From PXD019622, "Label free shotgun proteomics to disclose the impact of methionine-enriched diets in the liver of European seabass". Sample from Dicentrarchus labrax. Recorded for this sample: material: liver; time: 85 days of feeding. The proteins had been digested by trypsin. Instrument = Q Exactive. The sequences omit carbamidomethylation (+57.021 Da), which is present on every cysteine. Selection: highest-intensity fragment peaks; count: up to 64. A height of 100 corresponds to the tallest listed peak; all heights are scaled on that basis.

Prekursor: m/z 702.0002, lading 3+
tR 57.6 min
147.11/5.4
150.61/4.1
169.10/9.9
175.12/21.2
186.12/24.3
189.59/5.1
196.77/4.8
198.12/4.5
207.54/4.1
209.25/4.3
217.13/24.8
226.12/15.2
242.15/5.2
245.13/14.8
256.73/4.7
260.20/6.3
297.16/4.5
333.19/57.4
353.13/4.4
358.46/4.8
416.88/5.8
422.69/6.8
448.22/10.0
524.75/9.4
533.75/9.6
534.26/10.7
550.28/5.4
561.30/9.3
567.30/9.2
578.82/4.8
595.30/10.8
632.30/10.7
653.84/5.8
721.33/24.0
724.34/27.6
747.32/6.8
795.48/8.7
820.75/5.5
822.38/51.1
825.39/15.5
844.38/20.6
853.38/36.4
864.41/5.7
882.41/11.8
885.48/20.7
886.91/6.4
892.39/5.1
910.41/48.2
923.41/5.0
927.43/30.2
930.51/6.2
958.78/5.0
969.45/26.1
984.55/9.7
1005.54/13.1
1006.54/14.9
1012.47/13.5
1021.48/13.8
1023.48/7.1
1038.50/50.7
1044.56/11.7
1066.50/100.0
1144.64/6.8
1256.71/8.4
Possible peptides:
1. RQFYEEGKPFTCLDGTR [0.99]
Chemical formula: C92H138N26O29S; Cleavages seen: 12 of 16; Order taken from the database: R1-Y4, G15-T16
Fragment annotation: 175.12: y1, 186.12: int(GK), 217.13: int(PF-CO), 245.13: int(PF), 333.19: y3, 448.22: y4, 524.75: y9-H2O 2+, 533.75: y9 2+, 534.26: y9 2+ isotope, 561.30: y5, 567.30: a4, 595.30: b4, 721.33: y6, 724.34: b5, 822.38: y7, 825.39: a6, 853.38: b6, 882.41: a7, 892.39: b7-H2O, 910.41: b7, 969.45: y8, 1021.48: b8-NH3, 1038.50: b8, 1066.50: y9